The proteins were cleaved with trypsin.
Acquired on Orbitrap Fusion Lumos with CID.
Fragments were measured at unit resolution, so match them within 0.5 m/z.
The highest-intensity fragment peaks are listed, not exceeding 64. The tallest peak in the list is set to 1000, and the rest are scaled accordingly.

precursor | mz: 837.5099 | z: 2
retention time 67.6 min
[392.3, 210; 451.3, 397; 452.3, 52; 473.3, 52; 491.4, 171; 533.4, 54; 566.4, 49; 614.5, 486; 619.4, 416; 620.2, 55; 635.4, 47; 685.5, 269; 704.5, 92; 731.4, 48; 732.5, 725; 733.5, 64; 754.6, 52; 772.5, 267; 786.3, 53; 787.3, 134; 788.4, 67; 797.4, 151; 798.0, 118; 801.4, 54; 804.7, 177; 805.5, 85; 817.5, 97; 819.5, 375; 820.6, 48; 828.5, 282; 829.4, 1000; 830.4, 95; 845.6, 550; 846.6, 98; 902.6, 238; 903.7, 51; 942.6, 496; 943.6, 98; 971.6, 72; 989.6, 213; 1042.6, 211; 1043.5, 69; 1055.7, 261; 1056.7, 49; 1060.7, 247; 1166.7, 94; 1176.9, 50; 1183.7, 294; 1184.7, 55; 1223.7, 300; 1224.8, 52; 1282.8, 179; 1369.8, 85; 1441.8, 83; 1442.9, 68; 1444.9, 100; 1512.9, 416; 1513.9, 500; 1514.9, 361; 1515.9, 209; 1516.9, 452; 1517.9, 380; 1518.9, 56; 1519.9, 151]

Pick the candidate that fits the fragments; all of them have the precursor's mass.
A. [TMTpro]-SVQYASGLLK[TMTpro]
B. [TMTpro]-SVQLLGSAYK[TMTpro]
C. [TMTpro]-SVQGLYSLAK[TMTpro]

It is B, [TMTpro]-SVQLLGSAYK[TMTpro].

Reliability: 0.99
Explained peaks: 392.3 = b1, 451.3 = y1, 452.3 = y1 isotope, 473.3 = b2-H2O, 491.4 = b2, 614.5 = y2, 619.4 = b3, 620.2 = b3 isotope, 685.5 = y3, 704.5 = a4, 732.5 = b4, 733.5 = b4 isotope, 754.6 = y4-H2O, 772.5 = y4, 829.4 = y5, 830.4 = y5 isotope, 845.6 = b5, 846.6 = b5 isotope, 902.6 = b6, 903.7 = b6 isotope, 942.6 = y6, 943.6 = y6 isotope, 971.6 = b7-H2O, 989.6 = b7, 1042.6 = b8-H2O, 1043.5 = b8-H2O isotope, 1055.7 = y7, 1056.7 = y7 isotope, 1060.7 = b8, 1166.7 = y8-NH3, 1183.7 = y8, 1184.7 = y8 isotope, 1223.7 = b9, 1224.8 = b9 isotope, 1282.8 = y9